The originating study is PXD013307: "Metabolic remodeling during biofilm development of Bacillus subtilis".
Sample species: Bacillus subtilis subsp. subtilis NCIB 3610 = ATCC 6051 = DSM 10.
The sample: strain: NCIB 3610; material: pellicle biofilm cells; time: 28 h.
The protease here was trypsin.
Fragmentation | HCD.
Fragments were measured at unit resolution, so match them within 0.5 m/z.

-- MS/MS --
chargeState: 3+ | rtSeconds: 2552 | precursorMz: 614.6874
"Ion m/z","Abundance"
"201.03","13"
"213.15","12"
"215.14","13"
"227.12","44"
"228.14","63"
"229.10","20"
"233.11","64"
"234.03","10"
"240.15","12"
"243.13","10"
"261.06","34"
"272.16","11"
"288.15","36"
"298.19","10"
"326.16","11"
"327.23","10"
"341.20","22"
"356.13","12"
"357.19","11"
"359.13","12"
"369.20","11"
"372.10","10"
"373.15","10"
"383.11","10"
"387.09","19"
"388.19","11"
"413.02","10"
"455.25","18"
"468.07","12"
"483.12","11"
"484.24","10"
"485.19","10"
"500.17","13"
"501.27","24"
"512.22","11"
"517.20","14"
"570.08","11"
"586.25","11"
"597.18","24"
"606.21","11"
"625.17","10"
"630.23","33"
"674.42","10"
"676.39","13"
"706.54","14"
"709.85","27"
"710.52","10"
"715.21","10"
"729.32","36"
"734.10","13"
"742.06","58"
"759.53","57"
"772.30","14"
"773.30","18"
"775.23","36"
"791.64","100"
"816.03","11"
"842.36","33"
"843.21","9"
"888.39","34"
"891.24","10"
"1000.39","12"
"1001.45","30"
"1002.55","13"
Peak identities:
- y2-18, 228.14
- a2, 233.11
- b2-18, 243.13
- b2, 261.06
- y5-17, 500.17
- b5-18, 512.22
- y5, 517.20
- y13(2+), 706.54
- y14(2+), 742.06
- y15(2+), 791.64
ID: FLVAVRPGLM[+15.9949]QPSLAAR (80%) or none of these (20%)
Measured neutral mass: 1841.040 Da